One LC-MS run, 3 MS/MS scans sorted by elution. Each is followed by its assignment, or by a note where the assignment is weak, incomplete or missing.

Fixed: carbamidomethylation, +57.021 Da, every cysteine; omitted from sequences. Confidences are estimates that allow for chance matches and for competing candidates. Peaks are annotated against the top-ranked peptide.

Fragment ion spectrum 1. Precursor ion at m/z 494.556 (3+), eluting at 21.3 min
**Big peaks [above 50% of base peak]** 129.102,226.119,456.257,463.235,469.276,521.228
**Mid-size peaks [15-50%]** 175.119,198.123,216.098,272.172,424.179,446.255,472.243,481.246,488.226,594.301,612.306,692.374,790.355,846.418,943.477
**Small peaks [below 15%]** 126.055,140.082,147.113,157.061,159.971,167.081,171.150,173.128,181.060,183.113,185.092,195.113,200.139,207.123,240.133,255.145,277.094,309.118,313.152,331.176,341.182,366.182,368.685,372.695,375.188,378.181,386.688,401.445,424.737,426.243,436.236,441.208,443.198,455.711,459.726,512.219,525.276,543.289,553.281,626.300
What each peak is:
- y4, 456.257
- y9²⁺, 521.228
- b2, 226.119
- y2, 272.172
- y9-H3PO4²⁺, 472.243
- y9-H3PO4, 943.477
- y6-H3PO4, 612.306
- a2, 198.123
- int. QS, 216.098
- y7²⁺, 424.179
- y8-H3PO4, 846.418
- y1, 175.119
- y5-H2O, 525.276
- b4, 441.208
- y2-NH3, 255.145
- y5, 543.289
- y9-H2O²⁺, 512.219
- b3, 313.152
- b7-NH3²⁺, 378.181
- y7-H3PO4²⁺, 375.188
- b7²⁺, 386.688
- int. PP, 195.113
- int. SP, 185.092
- int. SP-H2O, 167.081
Top hit: PQSQPPHS(ph)SPSPR (confidence 0.60); alternatively PQSQPPHSS(ph)PSPR (confidence 0.40)
These differ only in where the modification sits.
Observed mass: 1480.646 Da

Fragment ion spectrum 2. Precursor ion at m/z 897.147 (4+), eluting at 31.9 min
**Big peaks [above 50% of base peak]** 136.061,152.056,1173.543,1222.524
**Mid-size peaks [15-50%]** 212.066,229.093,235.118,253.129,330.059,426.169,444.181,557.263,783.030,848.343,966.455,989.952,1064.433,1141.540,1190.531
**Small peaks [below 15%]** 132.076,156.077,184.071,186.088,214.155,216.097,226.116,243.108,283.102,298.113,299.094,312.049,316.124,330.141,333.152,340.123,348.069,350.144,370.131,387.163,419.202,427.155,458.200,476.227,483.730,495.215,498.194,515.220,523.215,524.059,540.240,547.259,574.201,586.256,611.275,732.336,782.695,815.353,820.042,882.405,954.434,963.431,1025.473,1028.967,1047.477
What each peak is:
- y24-H3PO4²⁺, 1173.543
- y24²⁺, 1222.524
- b2, 229.093
- y10-H3PO4, 966.455
- y2, 253.129
- b4-H2O, 426.169
- b4, 444.181
- b2-NH3, 212.066
- y2-H2O, 235.118
- y24-CH4SO²⁺, 1190.531
- y20-H3PO4²⁺, 989.952
- b5, 557.263
- y10, 1064.433
- int. SQ, 216.097
- int. QP, 226.116
- y24³⁺, 815.353
- y19-H3PO4²⁺, 954.434
- b3-H2O, 298.113
- b3, 316.124
- b4-NH3, 427.155
- y10-H3PO4²⁺, 483.730
- y5, 574.201
- y6-H3PO4, 547.259
- y21-H3PO4²⁺, 1025.473
- int. QN, 243.108
- b6-NH3, 611.275
- y8-H3PO4, 732.336
- b5-NH3, 540.240
- int. SGQN, 387.163
- y1, 156.077
- int. GQ, 186.088
- y5-H3PO4, 476.227
- b9-H2O, 882.405
- b3-NH3, 299.094
- y4-H3PO4, 419.202
- int. NSQ, 330.141
Top hit: NNSQIASGQNQPQAAAGSHQLSM(ox)GQPHNAAGPS(ph)PH (confidence 0.90)
Chemical formula: C142H222N51O55PS; Bond coverage: 9 of 34; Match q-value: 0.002; Observed mass: 3584.559 Da; Specificity: one end was not made by the enzyme; Order taken from the database: A6-Q11, P12-Q25, P26-A30, G31-S33

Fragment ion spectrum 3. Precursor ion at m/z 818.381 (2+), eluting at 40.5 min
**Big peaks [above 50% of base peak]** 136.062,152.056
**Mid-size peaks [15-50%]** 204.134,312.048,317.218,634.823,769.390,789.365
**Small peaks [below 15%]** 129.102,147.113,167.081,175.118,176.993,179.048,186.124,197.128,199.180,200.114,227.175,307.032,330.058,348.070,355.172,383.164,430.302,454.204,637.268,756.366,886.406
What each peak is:
- y2, 204.134
- y3, 317.218
- precursor-H3PO4²⁺, 769.390
- b7-H3PO4, 637.268
- y1-H2O, 129.102
- y4, 430.302
- b5, 454.204
- b4, 383.164
- y1, 147.113
- y2-H2O, 186.124
- a4, 355.172
Top hit: STGHANS(ph)PCTIIIGK (confidence 0.90); alternatively STGHANSPCT(ph)IIIGK (confidence 0.05)
These differ only in where the modification sits.
Chemical formula: C65H111N20O25PS; Bond coverage: 6 of 14; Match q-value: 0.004; Observed mass: 1634.747 Da; Specificity: one end was not made by the enzyme; Order taken from the database: S1-H4, N6-I11

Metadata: Biological source: Homo sapiens. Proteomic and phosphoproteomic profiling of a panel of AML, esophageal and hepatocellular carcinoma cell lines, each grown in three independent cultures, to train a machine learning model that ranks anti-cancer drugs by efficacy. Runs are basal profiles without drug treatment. The sample: material: cancer cell line. Proteolysis: trypsin. Mass spectrometer: Q Exactive Plus.